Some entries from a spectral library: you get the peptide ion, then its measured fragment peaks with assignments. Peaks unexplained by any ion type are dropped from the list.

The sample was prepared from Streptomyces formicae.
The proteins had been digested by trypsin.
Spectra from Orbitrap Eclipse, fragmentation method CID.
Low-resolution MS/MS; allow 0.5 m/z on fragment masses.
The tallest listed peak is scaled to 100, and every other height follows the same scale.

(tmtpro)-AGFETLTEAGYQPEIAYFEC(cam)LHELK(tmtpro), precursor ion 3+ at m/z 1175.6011
1572.8 [100] (b12),
1573.8 [99] (b12 isotope),
977.4 [76] (y13++),
1953.9 [56] (y13 isotope),
1614.8 [44] (y10 isotope),
1952.9 [42] (y13),
1481.7 [42] (b23++),
1444.7 [41] (b11),
1613.7 [41] (y10),
830.5 [40] (y4),
1224.6 [38] (b9),
1445.7 [37] (b11 isotope),
923.5 [37] (b6),
1538.2 [33] (b24++),
1379.7 [33] (y8),
1281.6 [32] (b10),
1153.6 [31] (b8),
1542.7 [31] (y9),
1380.7 [27] (y8 isotope),
1225.6 [26] (b9 isotope),
564.5 [26] (y2),
1232.7 [26] (y7),
709.3 [26] (b4),
1151.5 [25] (y16++),
693.4 [24] (y3),
1154.5 [23] (b8 isotope),
1282.7 [21] (b10 isotope),
1417.1 [21] (b22++),
1103.5 [21] (y6),
1024.6 [21] (b7),
831.4 [21] (y4 isotope),
451.3 [20] (y1),
810.4 [20] (b5),
1233.6 [19] (y7 isotope),
1135.6 [16] (b8-H2O),
1409.2 [15] (y21++),
924.5 [14] (b6 isotope),
943.6 [13] (y5),
1041.4 [11] (y14++),
1302.0 [11] (y19++),
580.4 [10] (b3),
1025.5 [10] (b7 isotope),
1104.6 [10] (y6 isotope),
694.4 [10] (y3 isotope),
641.3 [9] (b10++),
710.4 [8] (b4 isotope),
1911.8 [8] (b15),
1122.5 [8] (y15++),
1473.7 [8] (y22++),
1136.6 [8] (b8-H2O isotope),
1251.6 [8] (y18++),
864.5 [7] (y11++),
807.4 [7] (y10++),
811.3 [7] (b5 isotope),
1728.0 [7] (y11 isotope),
1726.8 [7] (y11),
1358.6 [7] (y20++),
792.4 [7] (b5-H2O),
771.9 [7] (y9++)
Estimated confidence: 0.99

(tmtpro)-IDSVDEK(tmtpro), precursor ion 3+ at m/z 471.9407
451.3 [100] (y1),
348.2 [90] (y3++),
719.4 [89] (b4),
360.2 [34] (b4++),
351.2 [33] (b4-H2O++),
417.7 [32] (b5++),
580.4 [29] (y2),
695.4 [25] (y3),
834.5 [24] (b5),
720.4 [24] (b4 isotope),
620.3 [23] (b3),
290.6 [21] (y2++),
677.4 [19] (y3-H2O),
482.2 [16] (b6++),
452.2 [15] (y1 isotope),
418.3 [11] (b1),
408.7 [10] (b5-H2O++),
602.3 [9] (b3-H2O),
835.5 [8] (b5 isotope),
696.3 [7] (y3 isotope),
533.3 [5] (b2),
581.3 [4] (y2 isotope),
621.3 [4] (b3 isotope),
603.4 [3] (b3-H2O isotope),
678.2 [3] (y3-H2O isotope),
562.3 [2] (y2-H2O)
Estimated confidence: 0.99

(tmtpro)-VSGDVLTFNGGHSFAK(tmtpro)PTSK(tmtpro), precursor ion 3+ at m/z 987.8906
736.4 [100] (y4),
1113.6 [89] (b16++),
737.4 [45] (y4 isotope),
1150.2 [34] (y16++),
663.4 [27] (b4),
1280.1 [26] (y19++),
1473.9 [17] (y8),
1386.9 [16] (y7),
1168.8 [15] (y5),
1239.8 [13] (y6),
897.9 [13] (b15++),
1043.9 [12] (y14++),
1104.6 [11] (b16-H2O++),
862.9 [11] (y11++),
1488.7 [11] (b12),
788.4 [10] (b13++),
852.9 [10] (b14-H2O++),
806.0 [10] (y9++),
1236.6 [10] (y18++),
1100.6 [10] (y15++),
404.3 [9] (b1),
1351.7 [9] (b11),
620.5 [9] (y6++),
762.4 [8] (b5),
538.3 [8] (y2),
875.7 [7] (b6),
1270.7 [6] (y19-H2O++),
834.5 [6] (y10++),
1123.7 [6] (b8),
1212.6 [5] (b18++),
920.0 [5] (y12++),
1388.0 [5] (y7 isotope)
Estimated confidence: 0.99

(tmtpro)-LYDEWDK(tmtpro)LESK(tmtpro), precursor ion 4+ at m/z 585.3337
538.3 [100] (y2),
780.6 [87] (y4),
779.9 [61] (b7++),
667.4 [37] (y3),
451.3 [35] (y1),
825.4 [26] (b4),
539.4 [22] (y2 isotope),
836.9 [17] (b8++),
548.4 [16] (y8+++),
649.4 [14] (y3-H2O),
506.3 [13] (b5++),
826.4 [12] (b4 isotope),
606.9 [6] (y5++),
452.3 [6] (y1 isotope),
762.5 [6] (y4-H2O),
418.3 [5] (b1),
664.3 [5] (y6++),
334.2 [4] (y3++),
696.4 [4] (b3),
650.4 [3] (y3-H2O isotope),
697.4 [2] (b3 isotope)
Estimated confidence: 0.99

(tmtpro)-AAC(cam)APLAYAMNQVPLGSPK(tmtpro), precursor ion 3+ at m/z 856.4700
833.4 [100] (b13++),
902.6 [72] (y6),
784.0 [31] (b12++),
548.4 [27] (y2),
903.6 [24] (y6 isotope),
1665.8 [16] (b13),
1001.7 [12] (y7),
451.7 [12] (y6++),
884.5 [11] (y6-H2O),
692.4 [10] (y4),
597.3 [10] (b9++),
1666.8 [9] (b13 isotope),
824.4 [9] (b13-H2O++),
635.5 [7] (y3),
959.5 [6] (b7),
663.0 [6] (b10++),
804.9 [6] (y12++),
1122.6 [5] (b8),
451.2 [5] (y1),
1324.6 [4] (b10),
1193.6 [4] (b9),
565.4 [3] (y8++),
1059.0 [3] (b18++),
938.5 [2] (b15++),
1438.7 [2] (b11),
1123.5 [2] (b8 isotope)
Estimated confidence: 0.99